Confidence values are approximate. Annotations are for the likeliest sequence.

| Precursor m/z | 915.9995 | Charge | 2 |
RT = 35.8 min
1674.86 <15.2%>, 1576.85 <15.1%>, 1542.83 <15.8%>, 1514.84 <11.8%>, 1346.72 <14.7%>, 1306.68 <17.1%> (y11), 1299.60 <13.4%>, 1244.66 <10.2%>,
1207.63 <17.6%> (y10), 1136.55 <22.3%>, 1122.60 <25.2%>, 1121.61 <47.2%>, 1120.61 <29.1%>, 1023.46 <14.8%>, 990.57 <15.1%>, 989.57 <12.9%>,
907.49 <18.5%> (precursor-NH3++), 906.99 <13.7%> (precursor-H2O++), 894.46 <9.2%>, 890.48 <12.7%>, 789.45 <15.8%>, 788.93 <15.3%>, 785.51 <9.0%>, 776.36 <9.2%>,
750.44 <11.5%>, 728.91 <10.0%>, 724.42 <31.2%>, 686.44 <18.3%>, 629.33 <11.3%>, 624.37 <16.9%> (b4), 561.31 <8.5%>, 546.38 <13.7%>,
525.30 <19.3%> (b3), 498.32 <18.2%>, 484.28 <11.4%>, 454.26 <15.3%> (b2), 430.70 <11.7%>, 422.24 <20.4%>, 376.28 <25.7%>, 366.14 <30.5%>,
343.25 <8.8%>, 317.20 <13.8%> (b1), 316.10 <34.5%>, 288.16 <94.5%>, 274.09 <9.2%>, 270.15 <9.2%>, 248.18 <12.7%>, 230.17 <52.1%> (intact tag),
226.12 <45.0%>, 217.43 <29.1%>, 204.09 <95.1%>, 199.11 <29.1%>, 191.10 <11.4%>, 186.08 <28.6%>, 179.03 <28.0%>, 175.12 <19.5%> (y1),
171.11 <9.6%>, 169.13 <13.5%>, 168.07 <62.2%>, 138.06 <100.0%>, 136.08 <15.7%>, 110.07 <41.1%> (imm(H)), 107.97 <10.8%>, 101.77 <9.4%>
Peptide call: (tmt)-SHAVAC(cam)VNQFIISR [fairly high, 90%]
Modifications: a TMT 6/10/11-plex tag on the N-terminus and carbamidomethylation on C6
Cleavages seen: 5 of 13
From protein: Transportin-1 (Tnpo1, F1LQP9)
Residues: 178-191

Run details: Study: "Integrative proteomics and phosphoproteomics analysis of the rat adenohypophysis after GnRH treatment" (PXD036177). Source species: Rattus norvegicus. Recorded for this sample: material: adenohypophysis; multiplexed conditions: negative control and GnRH (gonadorelin) treated. The digest was prepared with trypsin. How were the spectra acquired? On Q Exactive HF, using HCD.